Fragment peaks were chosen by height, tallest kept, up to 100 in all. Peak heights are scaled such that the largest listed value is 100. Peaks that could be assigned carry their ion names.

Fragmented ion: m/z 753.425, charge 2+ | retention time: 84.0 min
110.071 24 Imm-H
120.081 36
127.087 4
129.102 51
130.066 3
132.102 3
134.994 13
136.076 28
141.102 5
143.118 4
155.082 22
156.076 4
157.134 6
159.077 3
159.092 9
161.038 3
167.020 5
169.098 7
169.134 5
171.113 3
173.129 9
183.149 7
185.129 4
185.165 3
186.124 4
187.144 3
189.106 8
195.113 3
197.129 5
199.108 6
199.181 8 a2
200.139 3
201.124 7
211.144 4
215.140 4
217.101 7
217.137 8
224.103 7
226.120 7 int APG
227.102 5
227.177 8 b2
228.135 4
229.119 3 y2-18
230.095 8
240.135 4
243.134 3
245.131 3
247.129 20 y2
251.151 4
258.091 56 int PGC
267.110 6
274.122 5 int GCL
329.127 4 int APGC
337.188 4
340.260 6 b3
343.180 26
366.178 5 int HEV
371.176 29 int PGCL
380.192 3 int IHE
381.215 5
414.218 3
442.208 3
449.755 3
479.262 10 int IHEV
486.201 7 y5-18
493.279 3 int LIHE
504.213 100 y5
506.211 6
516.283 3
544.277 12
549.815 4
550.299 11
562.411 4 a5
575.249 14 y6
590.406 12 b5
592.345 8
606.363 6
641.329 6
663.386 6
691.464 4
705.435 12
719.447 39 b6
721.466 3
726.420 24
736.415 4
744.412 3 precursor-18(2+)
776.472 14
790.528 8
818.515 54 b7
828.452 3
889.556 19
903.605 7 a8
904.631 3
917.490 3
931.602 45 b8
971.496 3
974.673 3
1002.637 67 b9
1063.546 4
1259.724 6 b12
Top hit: LLLIHEVLAPGCLD
How sure: near certain, 99%
Modifications: none | Molecular formula: C69H116N16O19S | Monoisotopic mass: 1504.8323 Da | Intensity explained: 50% | Backbone bonds with an ion: 8 of 13 | Species: Homo sapiens | Residues whose order the peaks leave open: I4-H5, P10-C12, L13-D14

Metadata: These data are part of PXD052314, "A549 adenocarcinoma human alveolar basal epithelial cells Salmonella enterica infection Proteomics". Species in the dataset: Escherichia coli and Homo sapiens. Recorded for this sample: strain: A549; material: cells. The samples were not digested with a protease. Instrument used: Orbitrap Exploris 480. Fragmentation used: HCD.